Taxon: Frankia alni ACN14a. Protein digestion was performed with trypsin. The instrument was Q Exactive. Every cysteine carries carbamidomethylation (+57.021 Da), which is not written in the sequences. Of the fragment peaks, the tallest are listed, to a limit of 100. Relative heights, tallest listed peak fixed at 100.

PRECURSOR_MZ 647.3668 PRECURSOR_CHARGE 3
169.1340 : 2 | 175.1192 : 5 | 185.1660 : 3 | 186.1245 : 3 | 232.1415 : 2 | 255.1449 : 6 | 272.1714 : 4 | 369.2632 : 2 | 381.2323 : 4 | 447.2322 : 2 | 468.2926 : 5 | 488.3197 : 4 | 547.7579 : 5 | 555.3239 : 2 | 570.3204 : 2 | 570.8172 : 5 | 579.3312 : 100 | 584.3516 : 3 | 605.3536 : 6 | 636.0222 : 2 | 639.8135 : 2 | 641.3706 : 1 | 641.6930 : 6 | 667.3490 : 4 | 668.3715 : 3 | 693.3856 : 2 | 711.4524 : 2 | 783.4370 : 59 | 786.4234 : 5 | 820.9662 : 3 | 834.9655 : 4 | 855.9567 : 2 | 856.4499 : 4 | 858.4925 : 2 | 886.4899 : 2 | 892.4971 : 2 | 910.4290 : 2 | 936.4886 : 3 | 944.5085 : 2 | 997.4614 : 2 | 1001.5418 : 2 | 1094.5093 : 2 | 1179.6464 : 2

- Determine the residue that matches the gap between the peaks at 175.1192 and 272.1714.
  Gap of 97.0522 observed, consistent with residue mass 97.0528 for proline (P).

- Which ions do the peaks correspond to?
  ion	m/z
y1+ +R	175.1192
y2+ +P	272.1714
y3++ +V	186.1245
y4+ +P	468.2926
y5+ +H	605.3536
y6++ +R	381.2323
y10++	579.3312
y12++ +ID	693.3856
y14++ +GE	786.4234
b3+ +VLR	369.2632
b5+ +GE	555.3239
b7+ +ID	783.4370
b11+	1179.6464
b12++ +R	668.3715
b15++ +HPV	834.9655
y2-NH3+	255.1449
y8-NH3+	944.5085
y10-H2O++	570.3204
y10-NH3++	570.8172
y15-NH3++	855.9567
a2+	185.1660
precursor-H2O+++	641.3706
precursor-NH3+++	641.6930

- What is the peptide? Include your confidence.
  #1 VLRGEIDPVAERHPVPR	99%

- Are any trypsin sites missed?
  The chain stayed uncut after R3 and R12, which makes 2.

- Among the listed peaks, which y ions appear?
  y1, y2, y3, y4, y5, y6, y10, y12 and y14.

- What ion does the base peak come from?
  m/z 579.3312 is assigned as y10++, that is, the last 10 residues (PVAERHPVPR), charge 2+.